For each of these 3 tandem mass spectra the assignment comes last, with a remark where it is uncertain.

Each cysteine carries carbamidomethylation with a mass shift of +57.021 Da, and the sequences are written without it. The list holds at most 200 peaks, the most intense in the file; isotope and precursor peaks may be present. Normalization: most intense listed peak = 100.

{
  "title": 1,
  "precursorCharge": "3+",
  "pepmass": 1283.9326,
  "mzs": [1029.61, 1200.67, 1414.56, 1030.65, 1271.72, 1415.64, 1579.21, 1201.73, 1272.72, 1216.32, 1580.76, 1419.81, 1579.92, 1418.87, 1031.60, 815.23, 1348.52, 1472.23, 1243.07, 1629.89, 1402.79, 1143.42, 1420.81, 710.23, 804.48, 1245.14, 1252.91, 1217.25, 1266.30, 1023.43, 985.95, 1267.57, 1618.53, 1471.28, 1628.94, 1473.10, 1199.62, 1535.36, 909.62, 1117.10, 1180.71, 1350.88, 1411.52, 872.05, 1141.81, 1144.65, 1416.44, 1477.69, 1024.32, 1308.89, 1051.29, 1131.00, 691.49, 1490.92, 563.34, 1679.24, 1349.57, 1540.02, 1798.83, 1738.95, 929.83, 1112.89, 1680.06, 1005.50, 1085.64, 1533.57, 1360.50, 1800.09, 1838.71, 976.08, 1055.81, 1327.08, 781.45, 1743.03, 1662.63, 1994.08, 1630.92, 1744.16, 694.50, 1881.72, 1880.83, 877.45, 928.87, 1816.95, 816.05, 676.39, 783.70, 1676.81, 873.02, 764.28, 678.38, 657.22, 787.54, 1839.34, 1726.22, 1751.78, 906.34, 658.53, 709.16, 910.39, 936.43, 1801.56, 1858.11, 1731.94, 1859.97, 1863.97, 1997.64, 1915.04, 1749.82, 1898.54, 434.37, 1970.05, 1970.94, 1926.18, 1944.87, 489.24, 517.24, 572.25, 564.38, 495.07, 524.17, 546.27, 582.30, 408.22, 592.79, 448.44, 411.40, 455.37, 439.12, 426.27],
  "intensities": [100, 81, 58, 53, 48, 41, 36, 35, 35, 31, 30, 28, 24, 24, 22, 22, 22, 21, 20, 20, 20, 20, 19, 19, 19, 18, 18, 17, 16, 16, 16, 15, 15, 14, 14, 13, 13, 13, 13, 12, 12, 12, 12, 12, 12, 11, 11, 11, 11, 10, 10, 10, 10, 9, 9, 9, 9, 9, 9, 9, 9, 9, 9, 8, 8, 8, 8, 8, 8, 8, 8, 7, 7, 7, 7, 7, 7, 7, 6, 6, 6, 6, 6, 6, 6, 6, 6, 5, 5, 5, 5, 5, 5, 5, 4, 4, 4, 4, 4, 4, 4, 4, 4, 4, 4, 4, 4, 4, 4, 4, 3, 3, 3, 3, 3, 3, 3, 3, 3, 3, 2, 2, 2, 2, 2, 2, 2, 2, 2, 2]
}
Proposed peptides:
1. SMM[Oxidation]QSLSQNPDLAAQMMLNNPLFAGNPQLQEQMR - 50%
2. SM[Oxidation]MQSLSQNPDLAAQMMLNNPLFAGNPQLQEQMR - 50%
Same sequence; the site is what is uncertain.
Fragment matches for the leading candidate:
* 434.37 = y3+
* 563.34 = y4+
* 691.49 = y5+
* 804.48 = y6+
* 1029.61 = y8+
* 1143.42 = y9+
* 1200.67 = y10+
* 1271.72 = y11+
* 1418.87 = y12+
* 1628.94 = y14+
* 815.23 = y14++
* 872.05 = y15++
* 1970.05 = y17+
* 985.95 = y17++
* 1051.29 = y18++
* 1180.71 = y20++
* 1216.32 = y21++
* 1414.56 = y25++
* 1471.28 = y26++
* 1535.36 = y27++
* 1579.21 = y28++
* 1679.24 = y30++
* 694.50 = b6+
* 781.45 = b7+
* 909.62 = b8+
* 1023.43 = b9+
* 1348.52 = b12+
* 1419.81 = b13+
* 1490.92 = b14+
* 1749.82 = b16+
* 1880.83 = b17+
* 1994.08 = b18+
* 1411.52 = b26++
* 546.27 = y4-NH3+
* 787.54 = y6-NH3+
* 676.39 = b6-H2O+
* 1005.50 = b9-H2O+
* 564.38 = y4+ 13C
* 1024.32 = b9+ 13C
* 1030.65 = y8+ 13C
* 1201.73 = y10+ 13C
* 1272.72 = y11+ 13C
* 1349.57 = b12+ 13C
* 1420.81 = b13+ 13C
* 1881.72 = b17+ 13C
* 1970.94 = y17+ 13C

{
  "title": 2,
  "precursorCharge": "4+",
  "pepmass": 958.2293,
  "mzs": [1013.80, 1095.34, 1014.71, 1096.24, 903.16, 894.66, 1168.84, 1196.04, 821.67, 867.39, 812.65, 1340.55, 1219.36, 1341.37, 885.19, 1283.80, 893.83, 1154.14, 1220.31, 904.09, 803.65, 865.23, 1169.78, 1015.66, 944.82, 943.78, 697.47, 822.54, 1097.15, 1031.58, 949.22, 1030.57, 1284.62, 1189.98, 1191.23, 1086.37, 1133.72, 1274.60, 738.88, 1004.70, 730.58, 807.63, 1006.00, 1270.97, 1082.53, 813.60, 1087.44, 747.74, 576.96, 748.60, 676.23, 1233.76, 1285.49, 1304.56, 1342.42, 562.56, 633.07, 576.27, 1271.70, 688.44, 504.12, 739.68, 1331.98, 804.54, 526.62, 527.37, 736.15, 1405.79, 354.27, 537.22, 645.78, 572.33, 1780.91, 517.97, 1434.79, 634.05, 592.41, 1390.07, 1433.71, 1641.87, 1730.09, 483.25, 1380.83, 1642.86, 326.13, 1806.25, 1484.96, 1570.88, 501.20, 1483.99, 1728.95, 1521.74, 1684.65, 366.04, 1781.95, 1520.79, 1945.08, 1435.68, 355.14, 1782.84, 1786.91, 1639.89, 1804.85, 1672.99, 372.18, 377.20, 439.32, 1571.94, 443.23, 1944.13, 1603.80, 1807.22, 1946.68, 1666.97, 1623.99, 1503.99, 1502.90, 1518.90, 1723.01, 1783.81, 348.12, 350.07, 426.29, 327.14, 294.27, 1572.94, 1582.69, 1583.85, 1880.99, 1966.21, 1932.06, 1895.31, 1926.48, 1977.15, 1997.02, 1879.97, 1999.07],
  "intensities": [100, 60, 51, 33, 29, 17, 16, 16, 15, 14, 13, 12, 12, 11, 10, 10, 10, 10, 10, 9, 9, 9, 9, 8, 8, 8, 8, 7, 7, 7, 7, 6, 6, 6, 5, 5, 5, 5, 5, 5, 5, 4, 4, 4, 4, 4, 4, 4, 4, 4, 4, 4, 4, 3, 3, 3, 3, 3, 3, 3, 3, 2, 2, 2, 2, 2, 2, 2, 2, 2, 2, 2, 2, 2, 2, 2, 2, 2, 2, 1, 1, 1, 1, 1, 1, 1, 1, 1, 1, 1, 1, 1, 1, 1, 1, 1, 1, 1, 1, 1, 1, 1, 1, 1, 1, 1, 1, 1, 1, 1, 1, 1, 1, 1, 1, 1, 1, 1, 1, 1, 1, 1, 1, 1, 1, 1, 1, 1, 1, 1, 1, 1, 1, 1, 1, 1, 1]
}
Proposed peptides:
1. EEIEATKNHVLETFYPISPIIDLHECNIYDVK - 90%
Molecular formula: C173H265N41O55S; Error: -1.0 ppm; Matched intensity: 47%
Fragment matches:
* 865.23 = y14++
* 1013.80 = y17++
* 676.23 = y17+++
* 1095.34 = y18++
* 730.58 = y18+++
* 1168.84 = y19++
* 1219.36 = y20++
* 1283.80 = y21++
* 1340.55 = y22++
* 576.27 = b10++
* 633.07 = b11++
* 697.47 = b12++
* 821.67 = b14++
* 903.16 = b15++
* 1270.97 = b22++
* 885.19 = b23+++
* 1196.04 = b30+++
* 1274.60 = y21-H2O++
* 812.65 = b14-H2O++
* 893.83 = y22+++ or b15-H2O++

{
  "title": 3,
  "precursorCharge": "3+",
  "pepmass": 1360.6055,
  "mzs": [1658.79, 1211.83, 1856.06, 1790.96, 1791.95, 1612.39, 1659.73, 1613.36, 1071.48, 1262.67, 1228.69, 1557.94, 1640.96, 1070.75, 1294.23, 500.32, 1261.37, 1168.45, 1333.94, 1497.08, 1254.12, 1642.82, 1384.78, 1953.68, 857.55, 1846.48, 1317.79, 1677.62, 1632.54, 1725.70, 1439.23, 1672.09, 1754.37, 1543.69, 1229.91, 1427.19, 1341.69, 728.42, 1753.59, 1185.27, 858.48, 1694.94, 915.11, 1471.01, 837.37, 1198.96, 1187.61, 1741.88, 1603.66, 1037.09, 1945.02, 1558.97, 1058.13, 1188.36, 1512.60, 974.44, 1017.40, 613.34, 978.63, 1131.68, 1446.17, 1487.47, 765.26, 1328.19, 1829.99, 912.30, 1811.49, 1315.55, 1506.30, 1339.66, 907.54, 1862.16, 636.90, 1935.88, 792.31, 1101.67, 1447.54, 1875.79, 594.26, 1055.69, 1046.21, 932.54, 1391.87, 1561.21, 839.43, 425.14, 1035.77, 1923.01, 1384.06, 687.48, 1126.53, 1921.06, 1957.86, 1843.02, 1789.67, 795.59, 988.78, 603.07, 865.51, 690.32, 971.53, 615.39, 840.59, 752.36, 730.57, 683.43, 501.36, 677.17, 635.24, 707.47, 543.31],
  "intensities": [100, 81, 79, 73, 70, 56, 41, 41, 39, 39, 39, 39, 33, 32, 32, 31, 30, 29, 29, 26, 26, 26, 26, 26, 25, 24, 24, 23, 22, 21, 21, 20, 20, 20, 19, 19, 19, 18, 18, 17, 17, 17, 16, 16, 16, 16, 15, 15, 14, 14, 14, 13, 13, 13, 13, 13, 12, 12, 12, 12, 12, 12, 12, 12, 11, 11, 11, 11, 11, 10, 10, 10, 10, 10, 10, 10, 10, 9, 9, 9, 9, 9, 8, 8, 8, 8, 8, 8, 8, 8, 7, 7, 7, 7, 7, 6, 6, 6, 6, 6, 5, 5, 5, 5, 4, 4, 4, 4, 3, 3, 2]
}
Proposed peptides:
1. ENSEDPEESWENLVSDEDFSALSLESANVEDLEPVR - 99%
Molecular formula: C172H259N43O72; Error: +0.5 ppm; Matched intensity: 41%
Fragment matches:
* 500.32 = y4+
* 613.34 = y5+
* 728.42 = y6+
* 857.55 = y7+
* 1070.75 = y9+
* 1228.69 = y11+
* 1557.94 = y14+
* 1741.88 = y16+
* 915.11 = y17++
* 988.78 = y18++
* 1046.21 = y19++
* 1168.45 = y21++
* 1211.83 = y22++
* 1261.37 = y23++
* 1317.79 = y24++
* 1439.23 = y26++
* 1753.59 = y31++
* 1875.79 = y33++
* 1017.40 = b9+
* 1658.79 = b14+
* 1126.53 = b19++
* 1612.39 = b29++
* 1790.96 = b32++
* 1953.68 = b35++
* 1101.67 = y20-H2O++
* 1315.55 = b11-NH3+
* 1846.48 = b33-H2O++
* 501.36 = y4+ 13C
* 858.48 = y7+ 13C
* 1558.97 = y14+ 13C
* 1659.73 = b14+ 13C

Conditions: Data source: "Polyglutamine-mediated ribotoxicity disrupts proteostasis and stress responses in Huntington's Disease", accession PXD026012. Species in the dataset: Homo sapiens and Mus musculus. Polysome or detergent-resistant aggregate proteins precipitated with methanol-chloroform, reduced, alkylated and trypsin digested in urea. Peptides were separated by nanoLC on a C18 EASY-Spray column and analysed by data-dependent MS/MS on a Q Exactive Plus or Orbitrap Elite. enzyme=trypsin. Expect fragment mass errors of up to 0.5 m/z.